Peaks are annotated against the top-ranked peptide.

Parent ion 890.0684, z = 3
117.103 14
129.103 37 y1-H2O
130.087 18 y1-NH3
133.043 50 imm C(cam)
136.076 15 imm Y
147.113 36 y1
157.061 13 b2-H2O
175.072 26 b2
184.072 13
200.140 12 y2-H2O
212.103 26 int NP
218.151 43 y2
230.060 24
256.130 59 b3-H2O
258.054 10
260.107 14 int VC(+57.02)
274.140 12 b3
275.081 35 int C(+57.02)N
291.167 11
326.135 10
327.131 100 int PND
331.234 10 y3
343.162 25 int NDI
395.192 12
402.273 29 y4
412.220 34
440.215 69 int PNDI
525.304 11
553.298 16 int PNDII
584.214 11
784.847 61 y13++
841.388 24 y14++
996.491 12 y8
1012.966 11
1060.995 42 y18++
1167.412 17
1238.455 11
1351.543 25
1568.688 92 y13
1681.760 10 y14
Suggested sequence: SSVC(+57.02)NPNDIIPEC(+57.02)ADRC(+57.02)YDALAK
ID confidence: strong
Chemical formula: C109H174N32O40S3
Calculated mass: 2667.1727 Da
Mass error: +4.0 ppm
Intensity explained: 81%
Bonds covered: 10 of 22
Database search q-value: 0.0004
Protein match: IQ motif containing GTPase activating protein 2 (IQGAP2, F6V6L8)
Location: 561-583
Observed mass: 2667.183 Da
Stretches of unproven order: C4-N5, P6-I9, P11-D15, R16-D19

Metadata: The sample derives from Equus caballus. Synovial fluid from horses with varying osteoarthritis severity was analysed by label-free proteomics, both native and after ProteoMiner depletion. The study aims to find protein markers that stratify osteoarthritis severity. For digestion, trypsin was used. The experiment used Q Exactive as its mass spectrometer.